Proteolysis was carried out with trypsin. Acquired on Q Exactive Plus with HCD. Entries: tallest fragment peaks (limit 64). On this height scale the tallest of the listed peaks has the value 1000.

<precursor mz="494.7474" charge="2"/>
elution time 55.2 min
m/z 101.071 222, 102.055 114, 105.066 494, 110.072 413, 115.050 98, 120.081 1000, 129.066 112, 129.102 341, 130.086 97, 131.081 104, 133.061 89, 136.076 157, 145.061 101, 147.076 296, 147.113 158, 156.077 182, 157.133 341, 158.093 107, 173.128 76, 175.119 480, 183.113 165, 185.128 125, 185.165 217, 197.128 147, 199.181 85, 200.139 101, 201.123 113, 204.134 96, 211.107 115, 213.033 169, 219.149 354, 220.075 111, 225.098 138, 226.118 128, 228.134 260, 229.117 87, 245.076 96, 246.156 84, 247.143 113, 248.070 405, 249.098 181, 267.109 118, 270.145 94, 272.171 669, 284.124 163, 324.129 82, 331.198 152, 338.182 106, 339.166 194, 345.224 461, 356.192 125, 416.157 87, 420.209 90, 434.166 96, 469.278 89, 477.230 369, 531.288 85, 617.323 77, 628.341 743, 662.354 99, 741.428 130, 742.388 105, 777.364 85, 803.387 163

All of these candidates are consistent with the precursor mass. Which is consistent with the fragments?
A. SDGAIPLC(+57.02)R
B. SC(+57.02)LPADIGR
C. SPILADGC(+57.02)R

B, i.e. SC(+57.02)LPADIGR. The b and y ions that match come to 1 for A, 6 for B and 1 for C.

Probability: 99%
Annotation: 158.093: y1-NH3; 175.119: y1; 220.075: a2; 248.070: b2; 345.224: y3; 531.288: y5; 628.341: y6; 741.428: y7